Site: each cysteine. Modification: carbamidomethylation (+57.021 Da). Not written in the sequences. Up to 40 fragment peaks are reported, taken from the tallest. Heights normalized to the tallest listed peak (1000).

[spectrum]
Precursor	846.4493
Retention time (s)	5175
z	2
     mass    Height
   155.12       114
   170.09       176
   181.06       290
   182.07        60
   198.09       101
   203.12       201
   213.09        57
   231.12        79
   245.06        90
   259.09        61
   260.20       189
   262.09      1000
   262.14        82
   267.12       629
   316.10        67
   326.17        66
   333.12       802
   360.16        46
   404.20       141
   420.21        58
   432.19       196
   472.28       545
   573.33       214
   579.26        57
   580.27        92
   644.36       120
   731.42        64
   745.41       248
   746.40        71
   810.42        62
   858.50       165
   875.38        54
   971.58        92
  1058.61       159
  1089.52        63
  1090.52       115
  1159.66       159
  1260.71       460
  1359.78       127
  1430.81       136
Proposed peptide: NM[+15.9949]AVTTSLITATPDLK
Conf.: very high, 99%
Modified residues: oxidation on M2
Formula: C72H126N18O26S
Intensity explained: 68%
Bonds covered: 12 of 15
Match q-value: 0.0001
Peak labels:
- 260.20: y2
- 472.28: y4
- 573.33: y5
- 644.36: y6
- 745.41: y7
- 858.50: y8
- 971.58: y9
- 1058.61: y10
- 1159.66: y11
- 1260.71: y12
- 1359.78: y13
- 1430.81: y14
- 262.09: b2
- 333.12: b3
- 432.19: b4
- 198.09: b2-CH4SO
- 245.06: b2-NH3
- 316.10: b3-NH3
- 404.20: a4
- 213.09: int. PD
- 326.17: int. PDL

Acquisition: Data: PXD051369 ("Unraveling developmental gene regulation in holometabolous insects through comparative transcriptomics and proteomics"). Biological source: Bombyx mori. Recorded for this sample: material: whole animal; time: egg, freshly laid (white); stage: egg. Proteins were proteolysed with trypsin. Spectra from Orbitrap Exploris 480, fragmentation method HCD.